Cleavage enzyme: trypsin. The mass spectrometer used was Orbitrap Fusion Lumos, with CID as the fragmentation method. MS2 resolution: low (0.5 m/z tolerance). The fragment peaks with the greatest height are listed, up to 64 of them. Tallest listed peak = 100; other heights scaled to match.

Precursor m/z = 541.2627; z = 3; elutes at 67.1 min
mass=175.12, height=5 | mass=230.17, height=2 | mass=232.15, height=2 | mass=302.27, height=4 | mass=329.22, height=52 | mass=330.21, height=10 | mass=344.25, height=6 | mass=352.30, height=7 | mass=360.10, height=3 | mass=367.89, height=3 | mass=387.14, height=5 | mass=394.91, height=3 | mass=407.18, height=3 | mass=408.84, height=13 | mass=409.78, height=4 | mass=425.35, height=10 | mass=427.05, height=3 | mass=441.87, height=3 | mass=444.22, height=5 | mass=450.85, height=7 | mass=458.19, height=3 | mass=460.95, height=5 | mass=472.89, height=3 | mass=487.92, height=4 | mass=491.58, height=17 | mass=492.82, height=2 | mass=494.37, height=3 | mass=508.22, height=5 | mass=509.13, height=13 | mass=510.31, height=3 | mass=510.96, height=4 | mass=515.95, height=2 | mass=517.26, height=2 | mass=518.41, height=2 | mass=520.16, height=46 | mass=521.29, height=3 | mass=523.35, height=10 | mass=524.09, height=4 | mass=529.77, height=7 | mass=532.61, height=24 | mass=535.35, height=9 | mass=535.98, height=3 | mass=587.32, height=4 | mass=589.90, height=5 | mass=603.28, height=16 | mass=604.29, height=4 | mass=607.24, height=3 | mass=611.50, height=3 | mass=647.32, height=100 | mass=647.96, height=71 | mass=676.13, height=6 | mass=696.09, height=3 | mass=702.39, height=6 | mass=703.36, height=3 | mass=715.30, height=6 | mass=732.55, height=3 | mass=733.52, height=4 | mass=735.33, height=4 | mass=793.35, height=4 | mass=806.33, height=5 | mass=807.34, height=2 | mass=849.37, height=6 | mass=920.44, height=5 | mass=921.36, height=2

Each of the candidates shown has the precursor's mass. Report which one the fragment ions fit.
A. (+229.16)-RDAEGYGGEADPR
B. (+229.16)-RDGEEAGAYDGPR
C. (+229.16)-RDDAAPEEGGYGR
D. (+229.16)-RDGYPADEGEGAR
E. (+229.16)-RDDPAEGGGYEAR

B
The b and y ion matches total 8 for A, 15 for B, 7 for C, 5 for D and 1 for E.

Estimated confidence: 0.99
What each peak is: {"y1": 175.12, "y3": 329.22, "b5++": 408.84, "y10++": 532.61, "parent-H2O+++": 535.35, "y5": 607.24, "b10++": 647.32, "y7": 735.33, "y8": 806.33, "y8 isotope": 807.34}